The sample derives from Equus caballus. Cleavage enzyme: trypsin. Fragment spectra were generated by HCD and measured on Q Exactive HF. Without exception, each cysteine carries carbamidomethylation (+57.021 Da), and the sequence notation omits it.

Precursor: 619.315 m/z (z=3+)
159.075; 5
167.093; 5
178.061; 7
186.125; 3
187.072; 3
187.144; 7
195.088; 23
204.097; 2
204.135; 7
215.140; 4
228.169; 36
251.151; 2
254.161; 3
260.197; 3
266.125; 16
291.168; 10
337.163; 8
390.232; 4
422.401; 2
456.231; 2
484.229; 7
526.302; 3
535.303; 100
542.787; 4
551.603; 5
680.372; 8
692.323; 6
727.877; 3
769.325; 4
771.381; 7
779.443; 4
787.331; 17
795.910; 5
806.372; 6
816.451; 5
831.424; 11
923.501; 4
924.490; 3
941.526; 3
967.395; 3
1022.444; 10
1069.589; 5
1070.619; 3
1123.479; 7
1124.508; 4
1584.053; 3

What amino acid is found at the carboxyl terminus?
K, that is, lysine.

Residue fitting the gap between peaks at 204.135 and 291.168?
With a residue mass of 87.032, serine (S) matches the gap of 87.033.

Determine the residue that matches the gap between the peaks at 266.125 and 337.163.
Subtraction gives 71.038, which matches the residue mass of alanine (A) (71.037).

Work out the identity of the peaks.
y2: 204.14
y3: 291.17
y4: 390.23
y8: 816.45
y10: 1069.59
y10++: 535.30
y15++: 795.91
y16++: 831.42
b2: 195.09
b3: 266.13
b4: 337.16
b5: 484.23
b8: 787.33
y2-H2O: 186.13
y10-H2O++: 526.30
b8-H2O: 769.33
a2: 167.09
internal PR: 254.16
internal PRPTVE: 680.37

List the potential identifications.
GHAAFTSDPRPTVEVSGK (prob. 99%)